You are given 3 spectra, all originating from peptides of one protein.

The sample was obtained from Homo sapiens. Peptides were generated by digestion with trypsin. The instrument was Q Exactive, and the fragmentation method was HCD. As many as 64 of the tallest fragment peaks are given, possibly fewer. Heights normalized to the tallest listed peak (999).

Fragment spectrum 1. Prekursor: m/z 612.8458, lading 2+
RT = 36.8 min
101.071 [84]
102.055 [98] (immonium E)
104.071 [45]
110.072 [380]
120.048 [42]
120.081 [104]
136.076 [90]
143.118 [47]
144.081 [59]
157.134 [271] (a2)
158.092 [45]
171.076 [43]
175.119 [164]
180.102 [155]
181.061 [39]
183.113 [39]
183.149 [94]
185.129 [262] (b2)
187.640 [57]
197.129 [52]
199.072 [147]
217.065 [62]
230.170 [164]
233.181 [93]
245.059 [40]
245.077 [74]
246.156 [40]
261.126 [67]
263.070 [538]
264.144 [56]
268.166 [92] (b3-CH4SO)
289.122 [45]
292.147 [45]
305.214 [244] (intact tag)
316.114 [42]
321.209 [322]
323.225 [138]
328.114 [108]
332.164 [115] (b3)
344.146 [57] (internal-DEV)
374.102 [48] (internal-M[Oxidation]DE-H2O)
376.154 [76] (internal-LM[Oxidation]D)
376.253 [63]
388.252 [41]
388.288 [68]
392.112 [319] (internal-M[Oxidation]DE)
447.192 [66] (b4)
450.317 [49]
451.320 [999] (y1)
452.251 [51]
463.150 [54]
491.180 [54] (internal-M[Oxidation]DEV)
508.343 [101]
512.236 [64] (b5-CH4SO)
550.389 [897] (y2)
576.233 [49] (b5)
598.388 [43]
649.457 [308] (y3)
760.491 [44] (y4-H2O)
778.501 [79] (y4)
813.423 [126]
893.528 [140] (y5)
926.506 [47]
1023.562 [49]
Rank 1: ALM[Oxidation]DEVVK[TMTpro]
Estimated confidence: very high
Other possibilities: nothing close

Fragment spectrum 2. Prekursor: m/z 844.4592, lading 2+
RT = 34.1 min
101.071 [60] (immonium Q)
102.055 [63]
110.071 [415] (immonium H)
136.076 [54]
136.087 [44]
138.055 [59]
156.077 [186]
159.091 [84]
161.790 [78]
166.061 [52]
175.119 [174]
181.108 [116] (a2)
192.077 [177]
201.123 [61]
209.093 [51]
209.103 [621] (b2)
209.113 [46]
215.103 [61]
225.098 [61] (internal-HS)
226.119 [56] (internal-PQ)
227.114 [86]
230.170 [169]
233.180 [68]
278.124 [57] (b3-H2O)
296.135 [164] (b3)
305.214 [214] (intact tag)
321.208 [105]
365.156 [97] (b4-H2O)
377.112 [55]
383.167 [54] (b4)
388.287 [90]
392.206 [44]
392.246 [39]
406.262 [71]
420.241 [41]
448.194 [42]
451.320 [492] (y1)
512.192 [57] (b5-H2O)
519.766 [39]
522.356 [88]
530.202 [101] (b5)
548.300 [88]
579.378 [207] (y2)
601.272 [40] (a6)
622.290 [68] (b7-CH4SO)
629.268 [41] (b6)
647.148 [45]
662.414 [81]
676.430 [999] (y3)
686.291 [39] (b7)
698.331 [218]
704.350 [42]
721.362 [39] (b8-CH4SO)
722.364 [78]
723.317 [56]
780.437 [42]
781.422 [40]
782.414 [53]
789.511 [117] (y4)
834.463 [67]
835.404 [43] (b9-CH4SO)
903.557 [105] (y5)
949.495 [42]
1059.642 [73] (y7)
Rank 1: AHSSM[Oxidation]VGVNLPQK[TMTpro]
Estimated confidence: very high
Other possibilities: nothing close

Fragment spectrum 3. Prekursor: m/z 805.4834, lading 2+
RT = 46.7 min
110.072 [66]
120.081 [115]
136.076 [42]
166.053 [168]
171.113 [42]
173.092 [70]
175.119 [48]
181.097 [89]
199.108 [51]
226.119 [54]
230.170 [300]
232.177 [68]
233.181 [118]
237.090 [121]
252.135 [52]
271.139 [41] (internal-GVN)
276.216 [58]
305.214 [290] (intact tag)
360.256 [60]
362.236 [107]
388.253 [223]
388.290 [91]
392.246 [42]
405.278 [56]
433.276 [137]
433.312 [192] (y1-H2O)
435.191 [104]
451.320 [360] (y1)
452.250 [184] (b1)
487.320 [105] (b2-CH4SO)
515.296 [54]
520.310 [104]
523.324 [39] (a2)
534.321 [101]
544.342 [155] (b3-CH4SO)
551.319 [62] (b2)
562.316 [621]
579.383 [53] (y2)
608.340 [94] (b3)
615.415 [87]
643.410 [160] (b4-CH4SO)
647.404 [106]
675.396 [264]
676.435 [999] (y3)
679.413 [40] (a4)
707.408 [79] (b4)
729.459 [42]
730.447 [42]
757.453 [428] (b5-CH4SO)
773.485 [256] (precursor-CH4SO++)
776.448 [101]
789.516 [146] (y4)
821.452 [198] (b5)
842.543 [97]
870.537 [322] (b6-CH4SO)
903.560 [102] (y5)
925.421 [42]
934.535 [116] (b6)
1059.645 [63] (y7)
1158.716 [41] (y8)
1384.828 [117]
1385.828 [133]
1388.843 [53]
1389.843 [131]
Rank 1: [TMTpro]-M[Oxidation]VGVNLPQK[TMTpro]
Estimated confidence: very high
Other possibilities: nothing close

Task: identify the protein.
Phosphoglycerate kinase 1 (PGK1, P00558).

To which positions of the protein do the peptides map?
AHSSMVGVNLPQK (172-184), MVGVNLPQK (176-184), ALMDEVVK (354-361).

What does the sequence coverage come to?
Together they cover 21 out of 417 residues (5%).